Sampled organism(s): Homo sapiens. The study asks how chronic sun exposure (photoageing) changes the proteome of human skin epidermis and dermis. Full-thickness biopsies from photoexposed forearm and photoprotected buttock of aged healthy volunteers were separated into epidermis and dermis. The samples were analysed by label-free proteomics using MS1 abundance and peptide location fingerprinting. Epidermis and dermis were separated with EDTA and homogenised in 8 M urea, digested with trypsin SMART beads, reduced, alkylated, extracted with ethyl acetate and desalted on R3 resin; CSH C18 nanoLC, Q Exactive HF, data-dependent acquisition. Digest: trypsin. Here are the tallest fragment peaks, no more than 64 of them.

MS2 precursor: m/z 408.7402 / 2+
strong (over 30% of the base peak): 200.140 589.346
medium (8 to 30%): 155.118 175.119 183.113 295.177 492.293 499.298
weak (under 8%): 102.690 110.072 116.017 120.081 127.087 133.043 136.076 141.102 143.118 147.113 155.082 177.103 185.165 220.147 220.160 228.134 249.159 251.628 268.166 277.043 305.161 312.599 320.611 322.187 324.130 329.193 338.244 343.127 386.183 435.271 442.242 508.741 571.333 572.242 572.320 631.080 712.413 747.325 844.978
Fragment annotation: 175.119 -> y1 +R, 435.271 -> y3 +FL, 492.293 -> y4 +G, 589.346 -> y5 +P, 295.177 -> y5(2+), 228.134 -> b2 +NI, 572.320 -> y5-NH3, 200.140 -> a2, 127.087 -> internal PG-CO, 155.082 -> internal PG, 268.166 -> internal IPG, 120.081 -> imm(F)
Matches:
* NIPGFLR (0.85)
PTMs: none
Elemental formula: C38H61N11O9
Monoisotopic mass: 815.4654 Da
Error: +0.6 ppm
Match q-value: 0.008
Taxon: Homo sapiens
Neutral mass: 815.466 Da